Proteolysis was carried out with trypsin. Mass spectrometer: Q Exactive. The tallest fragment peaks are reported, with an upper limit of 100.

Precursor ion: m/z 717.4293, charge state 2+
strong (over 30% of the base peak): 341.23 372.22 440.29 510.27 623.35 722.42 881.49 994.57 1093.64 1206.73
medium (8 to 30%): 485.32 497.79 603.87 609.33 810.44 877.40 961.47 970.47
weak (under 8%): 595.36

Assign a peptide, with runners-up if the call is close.
#1 NILVIASTHIPQK | near certain, 99%

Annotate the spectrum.
440.29 b4; 485.32 y4; 497.79 y9^2+; 595.36 y11-NH3^2+; 603.87 y11^2+; 810.44 y7; 881.49 y8; 994.57 y9; 1093.64 y10; 1206.73 y11

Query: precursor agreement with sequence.
The calculated m/z comes out at 717.4274, for an error of +2.7 ppm.

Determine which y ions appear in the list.
y4, y7, y8, y9, y10 and y11.